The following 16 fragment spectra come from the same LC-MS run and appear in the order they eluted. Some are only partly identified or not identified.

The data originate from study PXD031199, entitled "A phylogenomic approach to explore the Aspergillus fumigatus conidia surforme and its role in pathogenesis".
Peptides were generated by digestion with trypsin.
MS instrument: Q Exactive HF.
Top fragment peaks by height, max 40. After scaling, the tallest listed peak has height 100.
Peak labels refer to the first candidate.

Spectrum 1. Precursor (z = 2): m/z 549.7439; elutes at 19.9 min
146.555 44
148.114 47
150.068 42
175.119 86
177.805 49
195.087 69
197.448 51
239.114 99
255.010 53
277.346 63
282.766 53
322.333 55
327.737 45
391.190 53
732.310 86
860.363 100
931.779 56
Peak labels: [(175.119, "y1 +R"), (391.190, "y3 +SE"), (732.310, "y6 +PED"), (860.363, "y8 +GA"), (239.114, "b2 +TH"), (195.087, "internal HG")]
Leading candidate: THGAPEDSER (90%)
Modifications: none
Molecular formula: C43H67N15O19

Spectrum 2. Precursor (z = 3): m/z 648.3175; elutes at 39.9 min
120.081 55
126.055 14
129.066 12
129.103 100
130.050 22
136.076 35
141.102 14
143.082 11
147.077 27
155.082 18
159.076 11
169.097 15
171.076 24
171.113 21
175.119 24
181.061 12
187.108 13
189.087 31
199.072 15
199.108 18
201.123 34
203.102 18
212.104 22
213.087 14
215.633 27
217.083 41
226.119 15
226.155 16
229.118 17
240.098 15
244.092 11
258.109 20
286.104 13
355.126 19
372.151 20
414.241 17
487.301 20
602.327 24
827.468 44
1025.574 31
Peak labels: [(175.119, "y1 +R"), (487.301, "y4 +IAQ"), (602.327, "y5 +D"), (827.468, "y7 +PK"), (414.241, "y7^2"), (1025.574, "y9 +PT"), (130.050, "b1 +[+42.0106]-S"), (217.083, "b2 +S"), (199.072, "b2-H2O"), (189.087, "a2")]
Leading candidate: [+42.0106]-SSTDLEQDPTPKDIAQR (90%)
Modifications: acetylation on the N-terminus
Molecular formula: C80H131N23O33

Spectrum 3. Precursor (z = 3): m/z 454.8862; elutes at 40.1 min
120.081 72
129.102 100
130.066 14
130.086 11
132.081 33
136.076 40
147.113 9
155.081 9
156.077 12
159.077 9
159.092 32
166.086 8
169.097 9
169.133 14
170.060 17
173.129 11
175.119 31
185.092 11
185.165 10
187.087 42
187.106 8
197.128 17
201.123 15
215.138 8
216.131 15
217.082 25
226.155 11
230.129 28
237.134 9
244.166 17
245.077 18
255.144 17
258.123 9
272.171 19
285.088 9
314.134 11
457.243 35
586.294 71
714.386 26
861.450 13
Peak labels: [(175.119, "y1 +R"), (272.171, "y2 +P"), (457.243, "y4 +AN"), (586.294, "y5 +E"), (714.386, "y6 +K"), (861.450, "y7 +F"), (258.123, "b2 +AW"), (255.144, "y2-NH3"), (230.129, "a2"), (217.082, "internal DE-CO"), (245.077, "internal DE"), (120.081, "imm F"), (159.092, "imm W")]
Leading candidate: AWDEFKEANPR (99%)
Modifications: none
Molecular formula: C61H87N17O19

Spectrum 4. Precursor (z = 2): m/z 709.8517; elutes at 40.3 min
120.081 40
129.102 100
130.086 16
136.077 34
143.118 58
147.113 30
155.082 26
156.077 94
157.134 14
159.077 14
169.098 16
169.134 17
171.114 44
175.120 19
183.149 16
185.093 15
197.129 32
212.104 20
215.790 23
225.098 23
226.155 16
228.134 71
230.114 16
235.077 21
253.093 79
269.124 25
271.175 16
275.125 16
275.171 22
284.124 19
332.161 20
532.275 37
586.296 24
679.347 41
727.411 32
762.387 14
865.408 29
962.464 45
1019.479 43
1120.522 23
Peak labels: [(147.113, "y1 +K"), (275.171, "y3 +GA"), (532.275, "y6 +GAE"), (679.347, "y7 +F"), (865.408, "y9 +GE"), (962.464, "y10 +P"), (1019.479, "y11 +G"), (1120.522, "y12 +T"), (171.114, "b2 +GL"), (228.134, "b3 +G"), (129.102, "y1-H2O"), (130.086, "y1-NH3"), (143.118, "a2"), (212.104, "internal GPG"), (230.114, "internal GAT"), (284.124, "internal PGE"), (120.081, "imm F")]
Leading candidate: GLGATGPGEFGAEGAK (99%)
Modifications: none
Molecular formula: C61H95N17O22

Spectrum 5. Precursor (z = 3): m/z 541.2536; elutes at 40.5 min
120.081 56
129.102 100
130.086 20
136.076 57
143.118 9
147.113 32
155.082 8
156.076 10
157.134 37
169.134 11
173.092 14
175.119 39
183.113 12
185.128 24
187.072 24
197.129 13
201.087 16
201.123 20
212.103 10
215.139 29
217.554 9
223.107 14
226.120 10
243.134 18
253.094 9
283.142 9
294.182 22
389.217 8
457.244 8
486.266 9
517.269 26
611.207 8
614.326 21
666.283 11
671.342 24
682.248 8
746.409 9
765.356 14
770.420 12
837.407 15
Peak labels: [(147.113, "y1 +K"), (294.182, "y2 +F"), (457.244, "y3 +Y"), (185.128, "b2 +LA"), (129.102, "y1-H2O"), (130.086, "y1-NH3"), (157.134, "a2"), (120.081, "imm F"), (136.076, "imm Y")]
Leading candidate: LAEVAGHDDDAAYFK (90%)
Modifications: none
Molecular formula: C72H104N18O25

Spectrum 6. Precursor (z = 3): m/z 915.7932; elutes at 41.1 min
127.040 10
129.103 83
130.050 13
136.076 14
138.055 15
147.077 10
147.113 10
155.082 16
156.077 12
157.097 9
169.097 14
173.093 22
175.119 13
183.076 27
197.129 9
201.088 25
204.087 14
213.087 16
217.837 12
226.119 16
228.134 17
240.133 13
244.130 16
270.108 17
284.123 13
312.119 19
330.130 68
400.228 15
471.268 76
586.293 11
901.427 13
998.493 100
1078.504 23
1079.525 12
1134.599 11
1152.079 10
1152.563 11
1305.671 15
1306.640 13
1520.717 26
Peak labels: [(175.119, "y1 +R"), (400.228, "y4 +PAG"), (471.268, "y5 +A"), (586.293, "y6 +D"), (901.427, "y9 +SEV"), (998.493, "y10 +P"), (1152.079, "y22^2"), (201.088, "b2 +EA"), (330.130, "b3 +E"), (1152.563, "b10"), (1520.717, "b14"), (183.076, "b2-H2O"), (312.119, "b3-H2O"), (173.093, "a2"), (129.103, "internal VG-CO"), (155.082, "internal GP"), (157.097, "internal VG"), (169.097, "internal AP"), (213.087, "internal PD"), (226.119, "internal PAG"), (240.133, "internal APA"), (270.108, "internal GPD"), (284.123, "internal DAP")]
Leading candidate: EAEIPPERETVGPDVKPSEVDAPAGR (90%)
Modifications: none
Molecular formula: C117H189N33O43

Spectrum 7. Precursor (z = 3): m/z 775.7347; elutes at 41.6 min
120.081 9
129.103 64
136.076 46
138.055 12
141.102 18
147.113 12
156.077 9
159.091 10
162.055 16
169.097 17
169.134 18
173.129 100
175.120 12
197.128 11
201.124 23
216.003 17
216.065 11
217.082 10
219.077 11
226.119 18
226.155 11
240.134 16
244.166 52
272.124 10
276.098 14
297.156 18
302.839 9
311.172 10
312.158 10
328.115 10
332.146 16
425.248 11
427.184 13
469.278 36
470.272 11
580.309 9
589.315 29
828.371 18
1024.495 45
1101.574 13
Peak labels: [(147.113, "y1 +K"), (244.166, "y2 +P"), (469.278, "y4 +PQ"), (828.371, "y7 +DDE"), (1024.495, "y9 +PV"), (201.124, "b2 +TV"), (129.103, "y1-H2O"), (226.155, "y2-H2O"), (580.309, "y5-H2O"), (173.129, "a2"), (141.102, "internal PA-CO"), (169.097, "internal PA"), (169.134, "internal VP-CO"), (197.128, "internal VP"), (226.119, "internal PQ"), (297.156, "internal PAQ"), (312.158, "internal PVD"), (425.248, "internal PAQK"), (427.184, "internal PVDD"), (136.076, "imm Y"), (159.091, "imm W")]
Leading candidate: TVPAQKAQKWYPVDDEPQPK (90%)
Modifications: none
Molecular formula: C106H161N27O32

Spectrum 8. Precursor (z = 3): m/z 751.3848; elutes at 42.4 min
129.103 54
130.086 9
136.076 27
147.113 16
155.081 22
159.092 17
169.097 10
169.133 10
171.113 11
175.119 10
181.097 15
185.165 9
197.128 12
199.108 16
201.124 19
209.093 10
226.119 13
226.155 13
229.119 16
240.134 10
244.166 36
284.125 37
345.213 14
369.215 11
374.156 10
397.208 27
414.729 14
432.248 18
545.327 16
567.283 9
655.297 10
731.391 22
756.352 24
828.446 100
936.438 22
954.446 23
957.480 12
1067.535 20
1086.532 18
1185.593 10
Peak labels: [(147.113, "y1 +K"), (244.166, "y2 +P"), (345.213, "y3 +T"), (432.248, "y4 +S"), (545.327, "y5 +L"), (731.391, "y7 +GE"), (828.446, "y8 +P"), (414.729, "y8^2"), (957.480, "y9 +E"), (1086.532, "y10 +E"), (1185.593, "y11 +V"), (155.081, "b2 +GP"), (655.297, "b6"), (756.352, "b7 +T"), (954.446, "b9 +PT"), (1067.535, "b10 +I"), (129.103, "y1-H2O"), (130.086, "y1-NH3"), (226.155, "y2-H2O"), (936.438, "b9-H2O"), (171.113, "internal TP-CO"), (181.097, "internal TP-H2O"), (199.108, "internal TP"), (201.124, "internal LS"), (229.119, "internal VE"), (284.125, "internal EPG"), (397.208, "internal PGEL")]
Leading candidate: GPNEEKTPTIVEEPGELSTPK (50%) or GPNEEKTPTIVEEPGEISTPK (50%)
The sequence fits with Ile and with Leu.

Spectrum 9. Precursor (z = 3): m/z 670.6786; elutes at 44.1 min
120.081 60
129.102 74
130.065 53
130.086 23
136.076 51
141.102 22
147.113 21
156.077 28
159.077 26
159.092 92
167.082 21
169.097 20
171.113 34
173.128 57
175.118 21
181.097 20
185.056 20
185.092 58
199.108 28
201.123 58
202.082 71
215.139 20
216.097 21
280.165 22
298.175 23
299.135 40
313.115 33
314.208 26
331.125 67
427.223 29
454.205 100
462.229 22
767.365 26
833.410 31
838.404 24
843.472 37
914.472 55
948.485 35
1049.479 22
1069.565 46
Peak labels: [(147.113, "y1 +K"), (843.472, "y7"), (1069.565, "y9 +PE"), (948.485, "y17^2"), (202.082, "b2 +NS"), (331.125, "b3 +E"), (129.102, "y1-H2O"), (130.086, "y1-NH3"), (185.056, "b2-NH3"), (313.115, "b3-H2O"), (280.165, "internal PSI-H2O"), (298.175, "internal PSI"), (136.076, "imm Y")]
Leading candidate: NSEIAPSIEPEPHTVYVK (90%)
Modifications: none
Molecular formula: C90H140N22O30

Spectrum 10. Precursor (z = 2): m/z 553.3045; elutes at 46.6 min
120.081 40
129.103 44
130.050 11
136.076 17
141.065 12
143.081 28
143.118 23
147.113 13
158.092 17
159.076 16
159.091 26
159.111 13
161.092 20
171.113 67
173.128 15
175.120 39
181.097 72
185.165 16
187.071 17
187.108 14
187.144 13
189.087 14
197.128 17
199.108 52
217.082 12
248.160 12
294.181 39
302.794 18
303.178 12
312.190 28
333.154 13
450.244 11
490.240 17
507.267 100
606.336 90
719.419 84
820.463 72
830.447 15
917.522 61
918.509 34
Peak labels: [(175.120, "y1 +R"), (303.178, "y3 +GA"), (450.244, "y4 +F"), (507.267, "y5 +G"), (606.336, "y6 +V"), (719.419, "y7 +L"), (820.463, "y8 +T"), (917.522, "y9 +P"), (189.087, "b2 +ST"), (158.092, "y1-NH3"), (490.240, "y5-NH3"), (161.092, "a2"), (171.113, "internal TP-CO"), (181.097, "internal TP-H2O"), (199.108, "internal TP"), (294.181, "internal PTL-H2O"), (312.190, "internal PTL"), (333.154, "internal GFGA"), (120.081, "imm F")]
Leading candidate: STPTLVGFGAR (99%)
Modifications: none
Molecular formula: C49H80N14O15

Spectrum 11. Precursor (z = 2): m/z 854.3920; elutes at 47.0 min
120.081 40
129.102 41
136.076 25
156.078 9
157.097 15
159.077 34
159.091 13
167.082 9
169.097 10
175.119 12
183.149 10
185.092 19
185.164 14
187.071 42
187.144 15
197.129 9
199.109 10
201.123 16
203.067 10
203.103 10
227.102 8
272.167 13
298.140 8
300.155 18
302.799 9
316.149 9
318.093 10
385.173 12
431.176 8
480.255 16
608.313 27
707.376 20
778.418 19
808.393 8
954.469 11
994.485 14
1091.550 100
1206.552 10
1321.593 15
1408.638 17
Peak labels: [(175.119, "y1 +R"), (480.255, "y4 +FAS"), (608.313, "y5 +Q"), (707.376, "y6 +V"), (778.418, "y7 +A"), (994.485, "y9 +SE"), (1091.550, "y10 +P"), (1206.552, "y11 +D"), (1321.593, "y12 +D"), (1408.638, "y13 +S"), (187.071, "b2 +DA"), (300.155, "b3 +L"), (159.077, "a2"), (157.097, "internal PS-CO"), (167.082, "internal PS-H2O"), (185.092, "internal PS"), (201.123, "internal LS"), (203.067, "internal SD"), (298.140, "internal LSD-H2O"), (316.149, "internal LSD"), (318.093, "internal SDD"), (385.173, "internal PSEA"), (431.176, "internal LSDD"), (120.081, "imm F")]
Leading candidate: DALSDDPSEAVQFASR (99%)
Modifications: none
Molecular formula: C71H110N20O29

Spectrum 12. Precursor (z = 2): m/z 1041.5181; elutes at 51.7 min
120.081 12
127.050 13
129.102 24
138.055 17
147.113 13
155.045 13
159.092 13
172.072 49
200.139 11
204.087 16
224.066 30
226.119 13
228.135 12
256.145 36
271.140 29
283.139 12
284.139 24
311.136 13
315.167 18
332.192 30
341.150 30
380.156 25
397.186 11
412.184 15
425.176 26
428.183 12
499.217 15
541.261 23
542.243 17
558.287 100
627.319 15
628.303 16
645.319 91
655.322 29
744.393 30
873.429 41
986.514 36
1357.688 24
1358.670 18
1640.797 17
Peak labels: [(147.113, "y1 +K"), (332.192, "y3 +NA"), (558.287, "y5 +PE"), (645.319, "y6 +S"), (744.393, "y7 +V"), (873.429, "y8 +E"), (986.514, "y9 +I"), (1357.688, "y13"), (172.072, "b2 +GN"), (271.140, "b3 +V"), (129.102, "y1-H2O"), (200.139, "y2-H2O"), (315.167, "y3-NH3"), (541.261, "y5-NH3"), (155.045, "b2-NH3"), (311.136, "b4-NH3"), (425.176, "b5-NH3"), (228.135, "internal NI"), (256.145, "internal PW-CO"), (284.139, "internal PW"), (412.184, "internal PENA"), (655.322, "internal PWGSNI"), (159.092, "imm W")]
Leading candidate: GNVGNPWGSNIIEVSPENAK (99%)
Modifications: none
Molecular formula: C90H140N26O31

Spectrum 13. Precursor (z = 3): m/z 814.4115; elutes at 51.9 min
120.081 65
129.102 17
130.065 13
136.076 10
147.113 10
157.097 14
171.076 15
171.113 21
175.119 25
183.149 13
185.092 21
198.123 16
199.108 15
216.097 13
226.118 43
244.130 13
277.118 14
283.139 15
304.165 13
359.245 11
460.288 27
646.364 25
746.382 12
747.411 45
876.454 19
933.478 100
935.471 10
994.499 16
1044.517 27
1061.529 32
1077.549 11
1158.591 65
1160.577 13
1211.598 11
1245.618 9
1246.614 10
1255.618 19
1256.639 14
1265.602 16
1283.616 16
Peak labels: [(175.119, "y1 +R"), (359.245, "y3 +AI"), (460.288, "y4 +T"), (646.364, "y5 +W"), (747.411, "y6 +T"), (876.454, "y7 +E"), (933.478, "y8 +G"), (1061.529, "y9 +Q"), (1158.591, "y10 +P"), (1245.618, "y11 +S"), (199.108, "b2 +TP"), (746.382, "b6"), (994.499, "b8 +TF"), (1283.616, "b11 +TTS"), (1044.517, "y9-NH3"), (1077.549, "b9-H2O"), (1265.602, "b11-H2O"), (171.113, "a2"), (157.097, "internal SP-CO"), (185.092, "internal SP"), (198.123, "internal PQ-CO"), (226.118, "internal PQ"), (283.139, "internal PQG"), (120.081, "imm F"), (136.076, "imm Y"), (1246.614, "y11 M+1")]
Leading candidate: TPIYRDTFTTSPQGETWTAIR (99%)
Modifications: none
Molecular formula: C109H165N29O35

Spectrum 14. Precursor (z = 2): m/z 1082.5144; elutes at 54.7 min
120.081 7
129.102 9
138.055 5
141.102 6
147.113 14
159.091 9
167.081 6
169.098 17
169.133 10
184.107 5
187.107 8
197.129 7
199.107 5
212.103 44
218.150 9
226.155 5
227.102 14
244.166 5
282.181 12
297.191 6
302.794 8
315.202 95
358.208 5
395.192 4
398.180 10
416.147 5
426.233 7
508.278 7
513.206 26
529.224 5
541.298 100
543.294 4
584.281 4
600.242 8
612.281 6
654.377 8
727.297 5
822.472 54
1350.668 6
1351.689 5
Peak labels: [(147.113, "y1 +K"), (218.150, "y2 +A"), (315.202, "y3 +P"), (541.298, "y5 +PE"), (654.377, "y6 +I"), (822.472, "y8 +PA"), (600.242, "b5"), (129.102, "y1-H2O"), (297.191, "y3-H2O"), (426.233, "y4-H2O"), (141.102, "internal PA-CO"), (169.098, "internal PA"), (184.107, "internal PN-CO"), (199.107, "internal PE-CO"), (212.103, "internal PN"), (227.102, "internal PE"), (282.181, "internal ALP"), (395.192, "internal PEPA"), (398.180, "internal PNW"), (508.278, "internal PAIPE"), (513.206, "internal PNWD"), (612.281, "internal PNWDV"), (159.091, "imm W")]
Leading candidate: DSPNWDVDNDALPAIPEPAK (90%)
Modifications: none
Molecular formula: C95H142N24O34

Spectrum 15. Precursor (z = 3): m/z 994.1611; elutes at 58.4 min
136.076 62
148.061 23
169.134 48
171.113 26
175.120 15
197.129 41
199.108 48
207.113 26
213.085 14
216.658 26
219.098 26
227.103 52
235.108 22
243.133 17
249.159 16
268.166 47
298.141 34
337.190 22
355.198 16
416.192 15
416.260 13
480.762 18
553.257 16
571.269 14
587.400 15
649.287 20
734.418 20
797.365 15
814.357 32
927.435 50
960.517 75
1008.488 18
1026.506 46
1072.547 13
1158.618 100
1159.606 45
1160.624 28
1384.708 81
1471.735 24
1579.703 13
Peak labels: [(175.120, "y1 +R"), (734.418, "y6"), (960.517, "y8 +PE"), (480.762, "y8^2"), (1158.618, "y10 +PT"), (1384.708, "y12 +PE"), (1471.735, "y13 +S"), (298.141, "b3 +APE"), (571.269, "b6 +ATT"), (814.357, "b9 +GGE"), (927.435, "b10 +I"), (1026.506, "b11 +V"), (553.257, "b6-H2O"), (1008.488, "b11-H2O"), (169.134, "internal VP-CO"), (171.113, "internal VA"), (197.129, "internal VP"), (199.108, "internal PT"), (227.103, "internal PE"), (243.133, "internal EI"), (268.166, "internal PVA"), (355.198, "internal PVAS")]
Leading candidate: APEATTGGEIVPVASESPEPTPEELGFLR (90%)
Modifications: none
Molecular formula: C131H206N32O47

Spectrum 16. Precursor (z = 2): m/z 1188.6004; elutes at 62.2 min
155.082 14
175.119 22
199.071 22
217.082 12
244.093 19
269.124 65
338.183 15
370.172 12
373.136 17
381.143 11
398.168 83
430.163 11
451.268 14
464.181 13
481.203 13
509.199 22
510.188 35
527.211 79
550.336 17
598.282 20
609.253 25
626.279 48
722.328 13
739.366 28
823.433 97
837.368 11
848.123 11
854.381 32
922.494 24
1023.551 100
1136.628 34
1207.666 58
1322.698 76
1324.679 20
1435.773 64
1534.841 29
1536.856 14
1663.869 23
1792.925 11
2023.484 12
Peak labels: [(175.119, "y1 +R"), (338.183, "y2 +Y"), (451.268, "y3 +L"), (550.336, "y4 +V"), (823.433, "y7 +GSE"), (922.494, "y8 +V"), (1023.551, "y9 +T"), (1136.628, "y10 +I"), (1207.666, "y11 +A"), (1322.698, "y12 +D"), (1435.773, "y13 +I"), (1534.841, "y14 +V"), (1663.869, "y15 +E"), (1792.925, "y16 +E"), (217.082, "b2 +ES"), (199.071, "b2-H2O"), (155.082, "internal PG"), (244.093, "internal NE"), (269.124, "internal PGN"), (373.136, "internal NEE"), (398.168, "internal PGNE"), (527.211, "internal PGNEE"), (626.279, "internal PGNEEV")]
Leading candidate: ESVPGNEEVIDAITVGSEVLYR (99%)
Modifications: none
Molecular formula: C103H166N26O38